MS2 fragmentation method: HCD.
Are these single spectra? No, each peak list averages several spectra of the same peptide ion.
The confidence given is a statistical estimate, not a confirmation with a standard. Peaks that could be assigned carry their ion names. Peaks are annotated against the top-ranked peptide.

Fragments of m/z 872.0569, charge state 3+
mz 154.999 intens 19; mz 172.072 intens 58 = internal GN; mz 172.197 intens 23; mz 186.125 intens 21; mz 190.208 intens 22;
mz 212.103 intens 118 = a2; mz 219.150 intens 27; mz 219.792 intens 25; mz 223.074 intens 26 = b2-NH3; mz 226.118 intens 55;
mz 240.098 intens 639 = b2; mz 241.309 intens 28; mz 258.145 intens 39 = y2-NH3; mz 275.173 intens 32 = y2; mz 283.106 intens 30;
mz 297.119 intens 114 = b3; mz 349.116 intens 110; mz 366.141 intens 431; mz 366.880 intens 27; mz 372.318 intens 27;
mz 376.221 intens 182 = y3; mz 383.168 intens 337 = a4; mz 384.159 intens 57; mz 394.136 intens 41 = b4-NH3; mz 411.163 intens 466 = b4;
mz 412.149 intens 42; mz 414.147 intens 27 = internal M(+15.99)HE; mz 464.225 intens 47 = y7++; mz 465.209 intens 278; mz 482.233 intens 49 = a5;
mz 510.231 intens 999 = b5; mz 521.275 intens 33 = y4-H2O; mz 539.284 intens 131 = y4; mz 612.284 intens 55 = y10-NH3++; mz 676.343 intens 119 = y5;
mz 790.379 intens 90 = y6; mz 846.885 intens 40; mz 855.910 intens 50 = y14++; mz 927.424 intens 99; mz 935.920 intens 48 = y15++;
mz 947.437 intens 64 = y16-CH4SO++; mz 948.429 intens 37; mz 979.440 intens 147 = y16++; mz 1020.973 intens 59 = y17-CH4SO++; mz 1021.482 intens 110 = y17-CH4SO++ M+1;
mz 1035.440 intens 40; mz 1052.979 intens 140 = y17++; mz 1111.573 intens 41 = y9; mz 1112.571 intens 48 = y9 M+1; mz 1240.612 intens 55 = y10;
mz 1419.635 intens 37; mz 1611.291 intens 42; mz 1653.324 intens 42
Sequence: Q(-17.03)QGNVFSC(+57.02)SVM(+15.99)HEALHNHYTQK
Estimated probability: 80%
Alternatives: Q(-17.03)QGNVFSC(+57.02)SVMH(+15.99)EALHNHYTQK (confidence 15%)
The site of the modification is ambiguous.